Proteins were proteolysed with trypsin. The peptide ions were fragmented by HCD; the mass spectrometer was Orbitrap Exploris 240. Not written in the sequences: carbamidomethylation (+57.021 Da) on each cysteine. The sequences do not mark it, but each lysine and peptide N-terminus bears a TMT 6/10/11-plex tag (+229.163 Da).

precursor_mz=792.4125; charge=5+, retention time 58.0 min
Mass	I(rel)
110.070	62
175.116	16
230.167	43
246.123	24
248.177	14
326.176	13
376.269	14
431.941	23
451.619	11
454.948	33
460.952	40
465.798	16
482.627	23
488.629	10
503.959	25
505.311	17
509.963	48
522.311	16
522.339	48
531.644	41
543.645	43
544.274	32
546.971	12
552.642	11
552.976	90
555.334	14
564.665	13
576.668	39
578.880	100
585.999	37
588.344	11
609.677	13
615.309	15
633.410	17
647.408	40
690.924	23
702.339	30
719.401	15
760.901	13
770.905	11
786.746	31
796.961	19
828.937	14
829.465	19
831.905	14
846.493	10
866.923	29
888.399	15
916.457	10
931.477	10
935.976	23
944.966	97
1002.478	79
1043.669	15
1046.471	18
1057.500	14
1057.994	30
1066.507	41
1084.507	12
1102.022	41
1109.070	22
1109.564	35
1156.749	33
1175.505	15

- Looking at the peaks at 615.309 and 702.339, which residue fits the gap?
  For a gap of 87.030, the match is serine (S), with residue mass 87.032.

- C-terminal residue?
  R, that is, arginine.

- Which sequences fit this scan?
  KLETLLHSM[Oxidation]EVAQN[Deamidated]GVAKEEGTGESAGGSPAR (high, 95%)

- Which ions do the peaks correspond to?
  {"175.116": "y1", "544.274": "y6", "615.309": "y7", "702.339": "y8", "888.399": "y10", "1046.471": "y12", "1175.505": "y13", "866.923": "y16++", "916.457": "y17++", "944.966": "y18++", "1002.478": "y19++", "1066.507": "y20++", "1102.022": "y21++", "465.798": "b4++", "1043.669": "b5", "522.339": "b5++", "1156.749": "b6", "578.880": "b6++", "647.408": "b7++", "431.941": "b7+++", "690.924": "b8++", "460.952": "b8+++", "509.963": "b9+++", "552.976": "b10+++", "585.999": "b11+++", "609.677": "b12+++", "326.176": "y3-NH3", "1057.500": "y20-H2O++", "1057.994": "y20-NH3++", "110.070": "imm. H", "230.167": "whole tag"}

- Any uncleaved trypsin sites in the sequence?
  The sequence shows 2: after K1 and K18.

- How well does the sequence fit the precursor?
  Taking 792.4217 as the calculated m/z, the error equals -11.6 ppm.